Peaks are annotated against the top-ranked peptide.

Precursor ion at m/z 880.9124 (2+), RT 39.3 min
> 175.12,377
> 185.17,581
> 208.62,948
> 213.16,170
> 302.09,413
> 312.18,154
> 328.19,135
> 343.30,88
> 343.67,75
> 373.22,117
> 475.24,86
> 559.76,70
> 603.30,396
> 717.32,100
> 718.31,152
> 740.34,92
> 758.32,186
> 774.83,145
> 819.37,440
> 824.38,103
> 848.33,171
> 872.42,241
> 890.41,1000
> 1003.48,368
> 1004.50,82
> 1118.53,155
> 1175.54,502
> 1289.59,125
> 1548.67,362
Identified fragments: {"y1 +R": 175.12, "y2 +H": 312.18, "y3 +Y": 475.24, "y4 +Q": 603.30, "y5 +D": 718.31, "y6 +T": 819.37, "y7 +A": 890.41, "y8 +I": 1003.48, "y9 +D": 1118.53, "y9(2+)": 559.76, "y10 +G": 1175.54, "y11 +N": 1289.59, "y13(2+) +GS": 717.32, "y14 +D": 1548.67, "y14(2+)": 774.83, "y15(2+) +V": 824.38, "b2 +IV": 213.16, "b3 +D": 328.19, "b8": 758.32, "a2": 185.17, "p-NH3(2+)": 872.42}
First choice: IVDGSNGDIATDQYHR, high
Chemical formula: C73H113N23O28
Precursor mass error: -1.3 ppm
Bond coverage: 14 of 15
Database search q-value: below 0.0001
Order taken from the database: G4-S5

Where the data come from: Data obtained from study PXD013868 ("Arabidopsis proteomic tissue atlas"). The material is from Arabidopsis thaliana. Recorded for this sample: strain: Columbia-0; genotype: wild type. The enzyme used for digestion was trypsin. How were the spectra acquired? On Q Exactive HF, using HCD.